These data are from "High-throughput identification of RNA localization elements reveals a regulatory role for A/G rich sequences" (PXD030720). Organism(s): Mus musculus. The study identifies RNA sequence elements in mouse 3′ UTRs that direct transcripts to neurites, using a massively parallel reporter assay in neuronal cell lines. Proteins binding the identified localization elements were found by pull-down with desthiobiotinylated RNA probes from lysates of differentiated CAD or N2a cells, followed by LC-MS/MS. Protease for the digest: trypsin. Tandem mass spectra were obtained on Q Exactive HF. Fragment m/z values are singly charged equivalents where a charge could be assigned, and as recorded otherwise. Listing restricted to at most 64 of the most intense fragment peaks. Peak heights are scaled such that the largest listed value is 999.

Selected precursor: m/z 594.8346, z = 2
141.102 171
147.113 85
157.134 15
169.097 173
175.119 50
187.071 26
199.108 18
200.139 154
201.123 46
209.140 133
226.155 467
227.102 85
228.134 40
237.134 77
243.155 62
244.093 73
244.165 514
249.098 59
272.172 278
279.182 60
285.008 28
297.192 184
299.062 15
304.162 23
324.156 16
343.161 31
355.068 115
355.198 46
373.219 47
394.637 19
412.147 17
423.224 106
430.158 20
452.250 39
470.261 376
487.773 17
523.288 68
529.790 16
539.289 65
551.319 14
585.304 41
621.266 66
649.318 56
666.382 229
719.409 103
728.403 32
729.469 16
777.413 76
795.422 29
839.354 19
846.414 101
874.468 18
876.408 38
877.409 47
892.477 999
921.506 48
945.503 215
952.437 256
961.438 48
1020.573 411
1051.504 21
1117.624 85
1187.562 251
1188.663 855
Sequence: APKPEPVPEPK
Match probability: 99%
Monoisotopic mass: 1187.6550 Da; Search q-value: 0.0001; Neutral mass: 1187.655 Da; Stretches of unproven order: P6-V7, P8-E9
Fragment ions:
a2: 141.102
y1: 147.113
b2: 169.097
internal PE-CO: 199.108
y2-H2O: 226.155
internal PE: 227.102
y2: 244.165
b3-H2O: 279.182
b3: 297.192
internal PEP: 324.156
y3-H2O: 355.198
internal PEPV: 423.224
y4-H2O: 452.250
y4: 470.261
b5: 523.288
y5-H2O: 551.319
internal PEPVPE: 649.318
y6: 666.382
b7: 719.409
y7-H2O: 777.413
y7: 795.422
y8-H2O: 874.468
y8: 892.477
b9: 945.503
y9: 1020.573
y10: 1117.624
parent: 1188.663